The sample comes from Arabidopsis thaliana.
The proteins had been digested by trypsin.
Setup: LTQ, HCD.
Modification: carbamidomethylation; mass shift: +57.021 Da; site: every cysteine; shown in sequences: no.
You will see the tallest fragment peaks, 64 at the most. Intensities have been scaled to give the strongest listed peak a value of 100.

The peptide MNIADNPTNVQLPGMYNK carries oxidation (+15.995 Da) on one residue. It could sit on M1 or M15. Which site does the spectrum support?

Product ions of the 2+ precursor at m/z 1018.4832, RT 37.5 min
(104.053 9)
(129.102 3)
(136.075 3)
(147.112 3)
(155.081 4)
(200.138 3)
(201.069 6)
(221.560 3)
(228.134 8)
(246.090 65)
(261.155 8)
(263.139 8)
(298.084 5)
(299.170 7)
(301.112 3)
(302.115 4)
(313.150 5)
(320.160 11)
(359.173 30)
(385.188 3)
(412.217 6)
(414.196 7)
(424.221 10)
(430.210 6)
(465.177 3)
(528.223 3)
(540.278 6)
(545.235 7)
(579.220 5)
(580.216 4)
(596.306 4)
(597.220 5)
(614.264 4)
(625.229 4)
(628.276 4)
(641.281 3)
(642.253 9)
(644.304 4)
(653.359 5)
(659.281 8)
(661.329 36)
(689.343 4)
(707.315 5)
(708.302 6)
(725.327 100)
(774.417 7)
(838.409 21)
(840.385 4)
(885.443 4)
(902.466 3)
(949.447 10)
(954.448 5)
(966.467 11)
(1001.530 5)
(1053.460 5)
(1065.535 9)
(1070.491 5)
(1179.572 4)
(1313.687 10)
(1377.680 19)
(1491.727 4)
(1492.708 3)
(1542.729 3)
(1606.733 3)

On the basis of b2 at 246.090, b3 at 359.173 and y6 at 725.327, the site that fits is M15, not M1. Site: M15. Peptide: MNIADNPTNVQLPGM[Oxidation]YNK.

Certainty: 0.99
Fragment ions:
- 725.327: y6
- 246.090: b2
- 661.329: y6-CH4SO
- 359.173: b3
- 838.409: y7
- 1377.680: y12
- 966.467: y8
- 1313.687: y12-CH4SO
- 949.447: y8-NH3
- 424.221: y3
- 1065.535: y9
- 642.253: b6-NH3
- 104.053: imm M
- 659.281: b6
- 228.134: NI internal
- 261.155: y2
- 414.196: NIAD internal
- 299.170: NIA internal
- 545.235: b5
- 430.210: b4
- 540.278: PTNVQ internal
- 412.217: PTNV internal
- 708.302: y6-NH3
- 579.220: PGM[Oxidation]YN internal
- 653.359: PTNVQL internal
- 1070.491: b10
- 1053.460: b10-NH3
- 313.150: NPT internal
- 1179.572: y10
- 628.276: y5
- 689.343: y12(2+)
- 1491.727: y13
- 302.115: PGM[Oxidation] internal
- 155.081: PG internal
- 129.102: y1-H2O
- 301.112: ADN internal
- 465.177: PGM[Oxidation]Y internal
- 200.138: NI-CO internal
- 136.075: imm Y
- 902.466: y8-CH4SO
- 147.112: y1